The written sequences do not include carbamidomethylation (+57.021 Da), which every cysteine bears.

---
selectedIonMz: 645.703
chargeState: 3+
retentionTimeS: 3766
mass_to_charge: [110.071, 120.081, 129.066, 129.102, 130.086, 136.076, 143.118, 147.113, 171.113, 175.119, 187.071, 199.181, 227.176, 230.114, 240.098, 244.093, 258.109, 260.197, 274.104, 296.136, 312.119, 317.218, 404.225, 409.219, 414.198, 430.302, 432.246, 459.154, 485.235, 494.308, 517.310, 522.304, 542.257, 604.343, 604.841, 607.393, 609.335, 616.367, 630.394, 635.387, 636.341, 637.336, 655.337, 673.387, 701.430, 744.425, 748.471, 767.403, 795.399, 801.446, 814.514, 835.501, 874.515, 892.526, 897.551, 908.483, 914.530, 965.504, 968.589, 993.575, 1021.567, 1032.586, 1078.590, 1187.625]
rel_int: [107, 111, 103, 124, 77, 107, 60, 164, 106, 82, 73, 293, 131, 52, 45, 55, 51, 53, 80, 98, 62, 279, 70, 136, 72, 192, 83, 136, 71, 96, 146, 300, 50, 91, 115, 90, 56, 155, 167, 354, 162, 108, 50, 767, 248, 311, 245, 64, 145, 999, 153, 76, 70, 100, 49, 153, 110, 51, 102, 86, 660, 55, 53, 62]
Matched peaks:
ion	m/z
y1	147.113
y2	260.197
y3	317.218
y4	430.302
y6	616.367
y7	673.387
y8	744.425
y9	801.446
y10	914.530
y13	1187.625
b2	227.176
b5	522.304
b6	635.387
b7	748.471
b8	835.501
b9	892.526
b10	1021.567
y1-H2O	129.102
y1-NH3	130.086
b9-H2O	874.515
a2	199.181
a5	494.308
a6	607.393
a10	993.575
GA internal	129.066
LG-CO internal	143.118
LG internal	171.113
GE internal	187.071
GGE internal	244.093
SGE internal	274.104
SAH internal	296.136
LSAH internal	409.219
H immonium	110.071
Match: ILSAHLISGELGAGGEIGIK, probability 99%
Calculated mass: 1934.0837 Da
Bond coverage: 15 of 19
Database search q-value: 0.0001
Source protein: Aconitate hydratase (GQ588_09295, A0A857DHP5)
Residues: 9-28
Probable second peptide in the scan: QEAM[Oxidation]LAILTGAR [z=2] - y1 175.119, b2 258.109, y4 404.225, y5 517.310, y6 630.394, y7 701.430, y8 814.514, y10 1032.586

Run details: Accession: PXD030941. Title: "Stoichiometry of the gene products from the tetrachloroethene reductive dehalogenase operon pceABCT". Species: Dehalobacter restrictus. The protease here was trypsin. Fragmentation was carried out by HCD, with Orbitrap Exploris 480 as the instrument.